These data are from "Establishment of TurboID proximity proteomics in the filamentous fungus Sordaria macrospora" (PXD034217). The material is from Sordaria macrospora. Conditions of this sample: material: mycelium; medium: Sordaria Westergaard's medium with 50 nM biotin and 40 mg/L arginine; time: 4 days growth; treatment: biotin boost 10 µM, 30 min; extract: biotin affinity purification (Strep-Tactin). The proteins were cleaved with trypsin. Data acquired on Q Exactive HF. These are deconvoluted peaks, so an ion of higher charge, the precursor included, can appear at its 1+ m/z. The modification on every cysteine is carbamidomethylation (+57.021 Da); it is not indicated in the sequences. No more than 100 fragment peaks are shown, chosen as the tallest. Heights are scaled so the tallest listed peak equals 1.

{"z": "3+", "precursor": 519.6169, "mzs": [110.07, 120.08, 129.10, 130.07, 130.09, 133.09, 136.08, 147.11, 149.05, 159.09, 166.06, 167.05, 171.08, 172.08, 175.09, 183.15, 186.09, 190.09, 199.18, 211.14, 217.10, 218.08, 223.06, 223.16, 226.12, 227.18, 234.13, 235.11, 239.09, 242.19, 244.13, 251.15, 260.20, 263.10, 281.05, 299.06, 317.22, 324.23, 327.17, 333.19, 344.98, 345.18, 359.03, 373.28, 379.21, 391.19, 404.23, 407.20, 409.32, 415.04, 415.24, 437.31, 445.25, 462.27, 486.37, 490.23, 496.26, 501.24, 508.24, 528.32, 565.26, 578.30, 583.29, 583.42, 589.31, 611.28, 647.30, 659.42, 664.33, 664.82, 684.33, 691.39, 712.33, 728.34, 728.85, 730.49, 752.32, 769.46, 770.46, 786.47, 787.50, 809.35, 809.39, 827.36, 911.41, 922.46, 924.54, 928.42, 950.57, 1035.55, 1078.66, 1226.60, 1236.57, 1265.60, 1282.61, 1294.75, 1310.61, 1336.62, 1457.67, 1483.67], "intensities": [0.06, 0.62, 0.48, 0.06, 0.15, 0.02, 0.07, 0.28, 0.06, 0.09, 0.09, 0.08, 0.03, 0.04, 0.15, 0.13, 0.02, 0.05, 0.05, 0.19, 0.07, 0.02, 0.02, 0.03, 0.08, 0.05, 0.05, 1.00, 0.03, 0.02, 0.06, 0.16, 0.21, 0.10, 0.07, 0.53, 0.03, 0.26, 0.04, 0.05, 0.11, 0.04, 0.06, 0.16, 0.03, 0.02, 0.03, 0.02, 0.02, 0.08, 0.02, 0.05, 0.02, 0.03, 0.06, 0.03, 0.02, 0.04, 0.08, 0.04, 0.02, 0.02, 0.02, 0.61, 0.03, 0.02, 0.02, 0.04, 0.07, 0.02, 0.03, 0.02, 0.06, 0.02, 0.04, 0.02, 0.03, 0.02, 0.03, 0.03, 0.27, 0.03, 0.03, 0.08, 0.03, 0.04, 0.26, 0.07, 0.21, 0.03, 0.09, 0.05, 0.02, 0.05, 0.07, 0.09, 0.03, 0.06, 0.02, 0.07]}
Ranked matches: {"DFTDKYGFPIIIK": "99%"}
Elemental formula: C76H113N15O20; Precursor error: +0.2 ppm; Matched intensity: 57%; Bonds covered: 9 of 12; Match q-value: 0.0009; Precursor neutral mass: 1555.829 Da
Fragment assignments: 147.11: y1 +K | 260.20: y2 +I | 373.28: y3 +I | 486.37: y4 +I | 583.42: y5 +P | 730.49: y6 +F | 950.57: y8 +YG | 1078.66: y9 +K | 1294.75: y11 +TD | 263.10: b2 +DF | 827.36: b7 | 129.10: y1-H2O | 130.09: y1-NH3 | 242.19: y2-H2O | 752.32: b6-H2O | 809.35: b7-H2O | 235.11: a2 | 183.15: internal PI-CO | 199.18: internal II-CO | 211.14: internal PI | 227.18: internal II | 244.13: internal DK | 324.23: internal PII | 327.17: internal TDK-H2O | 345.18: internal TDK | 407.20: internal DKY | 415.24: internal GFPI | 437.31: internal PIII | 508.24: internal TDKY | 120.08: F immonium | 136.08: Y immonium